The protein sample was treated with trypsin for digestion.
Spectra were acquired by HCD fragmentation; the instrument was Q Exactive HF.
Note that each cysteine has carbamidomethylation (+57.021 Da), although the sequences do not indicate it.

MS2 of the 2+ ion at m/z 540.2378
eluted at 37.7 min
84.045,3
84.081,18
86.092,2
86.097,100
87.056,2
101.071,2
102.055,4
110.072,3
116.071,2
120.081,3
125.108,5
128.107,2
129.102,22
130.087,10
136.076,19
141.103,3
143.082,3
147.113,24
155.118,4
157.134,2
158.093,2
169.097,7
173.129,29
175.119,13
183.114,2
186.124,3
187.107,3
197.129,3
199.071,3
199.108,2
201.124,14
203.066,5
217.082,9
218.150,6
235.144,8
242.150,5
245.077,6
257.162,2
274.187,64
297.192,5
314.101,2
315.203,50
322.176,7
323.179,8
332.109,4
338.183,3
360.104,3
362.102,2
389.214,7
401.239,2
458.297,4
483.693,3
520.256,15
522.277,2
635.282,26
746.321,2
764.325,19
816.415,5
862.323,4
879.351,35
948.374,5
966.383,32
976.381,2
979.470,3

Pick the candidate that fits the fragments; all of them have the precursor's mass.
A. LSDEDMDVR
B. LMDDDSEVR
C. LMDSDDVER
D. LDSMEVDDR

Select A (LSDEDMDVR). A count of matched b and y ions gives 10 for A, 4 for B, 3 for C and 4 for D.

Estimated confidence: 99%
Peaks accounted for:
86.097,Imm-L/I
274.187,y2
879.351,y7
966.383,y8
173.129,a2
635.282,y5
764.325,y6
520.256,y4
201.124,b2
175.119,y1
217.082,internal-DE-CO
389.214,y3
245.077,internal-DE
948.374,y8-H2O
203.066,internal-SD
102.055,Imm-E
332.109,internal-SDE
862.323,y7-NH3
360.104,internal-DED
84.045,Imm-E-H2O
483.693,y8²⁺
314.101,internal-SDE-H2O
257.162,y2-NH3
158.093,y1-NH3
183.114,b2-H2O
746.321,y6-H2O
362.102,internal-DMD